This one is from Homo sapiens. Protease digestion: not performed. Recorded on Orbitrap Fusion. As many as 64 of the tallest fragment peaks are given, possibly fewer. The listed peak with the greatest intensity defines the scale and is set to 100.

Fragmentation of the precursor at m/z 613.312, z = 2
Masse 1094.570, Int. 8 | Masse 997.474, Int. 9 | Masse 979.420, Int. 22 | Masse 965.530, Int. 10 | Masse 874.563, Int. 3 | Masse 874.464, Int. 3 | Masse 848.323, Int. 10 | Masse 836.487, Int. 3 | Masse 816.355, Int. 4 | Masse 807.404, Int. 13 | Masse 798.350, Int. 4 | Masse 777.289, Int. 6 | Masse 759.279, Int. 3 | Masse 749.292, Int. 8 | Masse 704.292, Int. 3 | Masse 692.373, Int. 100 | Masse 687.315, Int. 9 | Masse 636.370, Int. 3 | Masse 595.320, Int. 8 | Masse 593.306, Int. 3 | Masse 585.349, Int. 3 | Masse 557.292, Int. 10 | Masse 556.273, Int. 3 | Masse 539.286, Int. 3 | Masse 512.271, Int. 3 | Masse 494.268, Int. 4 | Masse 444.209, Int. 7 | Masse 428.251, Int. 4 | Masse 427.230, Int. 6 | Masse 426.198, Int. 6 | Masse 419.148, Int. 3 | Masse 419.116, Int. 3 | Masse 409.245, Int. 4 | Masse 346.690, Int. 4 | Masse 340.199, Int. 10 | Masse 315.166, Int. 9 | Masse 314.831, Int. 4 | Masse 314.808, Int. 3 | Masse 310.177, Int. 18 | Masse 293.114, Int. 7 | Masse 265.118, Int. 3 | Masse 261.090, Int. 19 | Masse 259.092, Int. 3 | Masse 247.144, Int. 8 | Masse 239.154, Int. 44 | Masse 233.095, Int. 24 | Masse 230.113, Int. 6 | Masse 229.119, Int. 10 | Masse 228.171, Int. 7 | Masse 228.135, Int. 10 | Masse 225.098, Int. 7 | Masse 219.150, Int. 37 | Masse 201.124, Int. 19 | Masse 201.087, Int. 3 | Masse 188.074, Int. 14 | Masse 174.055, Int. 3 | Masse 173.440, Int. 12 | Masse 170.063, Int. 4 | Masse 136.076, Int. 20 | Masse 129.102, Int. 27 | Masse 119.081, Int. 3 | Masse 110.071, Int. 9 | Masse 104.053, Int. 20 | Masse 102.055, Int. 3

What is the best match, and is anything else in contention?
MEESLNIVKY
P(correct): 99%

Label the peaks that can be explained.
102.055 immonium E; 104.053 immonium M; 136.076 immonium Y; 233.095 a2; 261.090 b2; 310.177 y2; 315.166 internal SLN; 409.245 y3; 428.251 internal SLNI; 444.209 internal ESLN; 636.370 y5; 704.292 b6; 836.487 y7; 965.530 y8; 1094.570 y9
Probable co-eluting peptide: FVYEMESHAI [z=2] - 247.144 b2; 340.199 y3; 427.230 y4; 556.273 y5; 687.315 y6; 816.355 y7; 979.420 y8